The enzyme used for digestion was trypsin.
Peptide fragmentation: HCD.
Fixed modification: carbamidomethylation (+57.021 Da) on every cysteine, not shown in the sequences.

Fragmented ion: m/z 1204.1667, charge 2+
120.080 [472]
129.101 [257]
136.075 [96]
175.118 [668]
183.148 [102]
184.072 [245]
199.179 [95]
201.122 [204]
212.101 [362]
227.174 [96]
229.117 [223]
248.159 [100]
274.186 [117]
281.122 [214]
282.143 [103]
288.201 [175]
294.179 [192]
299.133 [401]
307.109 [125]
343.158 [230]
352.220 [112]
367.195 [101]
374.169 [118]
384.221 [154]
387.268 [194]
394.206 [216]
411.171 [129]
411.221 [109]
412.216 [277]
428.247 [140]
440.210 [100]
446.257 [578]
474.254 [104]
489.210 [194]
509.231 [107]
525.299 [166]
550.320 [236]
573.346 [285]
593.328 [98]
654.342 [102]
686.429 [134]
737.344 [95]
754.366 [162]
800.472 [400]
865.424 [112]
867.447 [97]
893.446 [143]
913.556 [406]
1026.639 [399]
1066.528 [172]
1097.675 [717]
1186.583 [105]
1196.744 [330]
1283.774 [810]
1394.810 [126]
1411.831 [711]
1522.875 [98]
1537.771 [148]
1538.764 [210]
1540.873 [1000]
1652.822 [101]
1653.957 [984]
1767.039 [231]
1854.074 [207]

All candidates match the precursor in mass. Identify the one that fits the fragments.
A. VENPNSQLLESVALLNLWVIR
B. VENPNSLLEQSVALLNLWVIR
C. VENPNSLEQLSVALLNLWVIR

Answer B: VENPNSLLEQSVALLNLWVIR. Matched b and y ions stand at 16 for A, 21 for B and 18 for C.

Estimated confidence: high, 99%
Peak annotations: 175.12 -> y1; 199.18 -> int LL-CO; 201.12 -> a2; 212.10 -> int NP; 227.17 -> int LL; 229.12 -> b2; 281.12 -> int PNS-H2O; 288.20 -> y2; 299.13 -> int PNS; 343.16 -> b3; 387.27 -> y3; 412.22 -> a4; 428.25 -> int NSLL; 440.21 -> b4; 525.30 -> int PNSLL; 573.35 -> y4; 654.34 -> int PNSLLE; 686.43 -> y5; 737.34 -> b7-NH3; 754.37 -> b7; 800.47 -> y6; 867.45 -> b8; 913.56 -> y7; 1026.64 -> y8; 1097.68 -> y9; 1196.74 -> y10; 1283.77 -> y11; 1394.81 -> y12-NH3; 1411.83 -> y12; 1522.88 -> y13-H2O; 1540.87 -> y13; 1653.96 -> y14; 1767.04 -> y15; 1854.07 -> y16